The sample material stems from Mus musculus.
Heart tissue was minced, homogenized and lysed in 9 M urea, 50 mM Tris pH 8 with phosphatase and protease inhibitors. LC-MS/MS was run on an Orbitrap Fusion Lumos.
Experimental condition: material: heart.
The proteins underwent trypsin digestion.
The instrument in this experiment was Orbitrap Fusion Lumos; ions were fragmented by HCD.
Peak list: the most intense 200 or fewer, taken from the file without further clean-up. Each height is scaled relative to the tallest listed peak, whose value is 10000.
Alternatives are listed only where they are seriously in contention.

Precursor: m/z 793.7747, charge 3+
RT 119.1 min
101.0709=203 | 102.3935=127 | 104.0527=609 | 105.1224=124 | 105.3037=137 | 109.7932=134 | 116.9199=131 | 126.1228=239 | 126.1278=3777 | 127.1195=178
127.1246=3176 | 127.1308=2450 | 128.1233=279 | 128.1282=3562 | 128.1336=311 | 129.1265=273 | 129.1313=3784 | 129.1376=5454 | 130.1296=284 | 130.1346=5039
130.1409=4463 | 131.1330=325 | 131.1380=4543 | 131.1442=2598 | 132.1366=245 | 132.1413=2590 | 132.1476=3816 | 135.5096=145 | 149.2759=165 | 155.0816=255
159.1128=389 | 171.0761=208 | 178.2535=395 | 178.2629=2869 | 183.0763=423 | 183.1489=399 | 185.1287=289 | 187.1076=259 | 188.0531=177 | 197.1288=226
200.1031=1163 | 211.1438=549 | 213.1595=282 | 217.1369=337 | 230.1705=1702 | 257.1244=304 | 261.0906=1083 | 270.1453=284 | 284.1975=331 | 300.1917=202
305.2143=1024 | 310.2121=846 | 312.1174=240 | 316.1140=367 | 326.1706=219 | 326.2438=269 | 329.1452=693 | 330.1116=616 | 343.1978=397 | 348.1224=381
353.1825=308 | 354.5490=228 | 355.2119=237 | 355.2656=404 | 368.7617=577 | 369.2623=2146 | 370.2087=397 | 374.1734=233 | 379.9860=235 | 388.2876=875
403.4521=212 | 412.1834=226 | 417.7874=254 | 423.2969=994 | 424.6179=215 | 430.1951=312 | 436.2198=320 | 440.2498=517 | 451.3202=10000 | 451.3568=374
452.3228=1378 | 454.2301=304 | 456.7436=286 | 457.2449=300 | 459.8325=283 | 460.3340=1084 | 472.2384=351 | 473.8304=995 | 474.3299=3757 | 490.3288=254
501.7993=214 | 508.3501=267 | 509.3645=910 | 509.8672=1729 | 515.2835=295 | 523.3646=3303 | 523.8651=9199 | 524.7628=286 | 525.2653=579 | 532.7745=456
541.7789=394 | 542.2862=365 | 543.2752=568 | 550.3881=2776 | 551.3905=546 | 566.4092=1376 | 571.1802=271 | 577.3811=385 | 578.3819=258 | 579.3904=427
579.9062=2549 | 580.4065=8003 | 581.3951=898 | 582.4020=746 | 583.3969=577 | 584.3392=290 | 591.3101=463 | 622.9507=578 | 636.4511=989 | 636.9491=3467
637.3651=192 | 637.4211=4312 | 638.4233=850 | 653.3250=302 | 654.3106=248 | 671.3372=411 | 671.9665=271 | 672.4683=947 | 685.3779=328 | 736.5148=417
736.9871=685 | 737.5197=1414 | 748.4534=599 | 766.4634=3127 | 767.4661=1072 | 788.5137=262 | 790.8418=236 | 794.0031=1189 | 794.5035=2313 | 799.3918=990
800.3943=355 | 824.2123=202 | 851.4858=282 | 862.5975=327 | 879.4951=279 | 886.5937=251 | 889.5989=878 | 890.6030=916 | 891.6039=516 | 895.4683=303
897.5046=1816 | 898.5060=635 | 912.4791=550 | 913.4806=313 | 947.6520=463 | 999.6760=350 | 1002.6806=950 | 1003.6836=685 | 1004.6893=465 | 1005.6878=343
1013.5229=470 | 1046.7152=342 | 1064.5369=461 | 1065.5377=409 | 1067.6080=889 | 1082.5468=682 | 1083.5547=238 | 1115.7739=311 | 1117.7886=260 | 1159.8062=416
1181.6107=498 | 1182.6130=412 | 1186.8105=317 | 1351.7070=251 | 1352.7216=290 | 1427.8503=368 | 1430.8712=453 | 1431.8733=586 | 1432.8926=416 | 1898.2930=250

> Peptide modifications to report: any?
Reportable modification: yes; a TMTpro tag on K19.

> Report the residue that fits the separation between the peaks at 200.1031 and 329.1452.
The gap equals 129.0421 and corresponds to glutamate (E), which has a residue mass of 129.0426.

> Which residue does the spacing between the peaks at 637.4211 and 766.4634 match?
The gap equals 129.0423 and corresponds to glutamate (E), which has a residue mass of 129.0426.

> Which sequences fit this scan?
AQETLQQLTSVLGLMESVK[TMTpro] [very strong]

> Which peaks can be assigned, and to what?
ion	m/z
Q immonium	101.0709
M immonium	104.0527
reporter	126.1228
reporter	126.1278
reporter	127.1195
reporter	127.1246
reporter	127.1308
reporter	128.1233
reporter	128.1282
reporter	128.1336
reporter	129.1265
reporter	129.1313
reporter	129.1376
reporter	130.1296
reporter	130.1346
reporter	130.1409
reporter	131.1330
reporter	131.1380
reporter	131.1442
reporter	132.1366
reporter	132.1413
reporter	132.1476
b2-NH3	183.0763
b2	200.1031
int LGL	284.1975
int SVL	300.1917
tag ion	305.2143
y3-H2O++	310.2121
b3-NH3	312.1174
b3	329.1452
int MES-H2O	330.1116
int TLQ	343.1978
int MES	348.1224
int LQQ	370.2087
int LME	374.1734
b4-H2O	412.1834
b4	430.1951
y5-H2O++	440.2498
y1	451.3202
y1 iso1	452.3228
int QETL	472.2384
a5	515.2835
b5-H2O	525.2653
b5	543.2752
y2	550.3881
y2 iso1	551.3905
y3	637.4211
y3 iso1	638.4233
b6-H2O	653.3250
b6-NH3	654.3106
b6	671.3372
y4-H2O	748.4534
y4	766.4634
y4 iso1	767.4661
b7	799.3918
b7 iso1	800.3943
y5-H2O	879.4951
y5	897.5046
y5 iso1	898.5060
b8	912.4791
b8 iso1	913.4806
b9	1013.5229
y7	1067.6080
b10-H2O	1082.5468
b10-H2O iso1	1083.5547
b11-H2O	1181.6107
b11-H2O iso1	1182.6130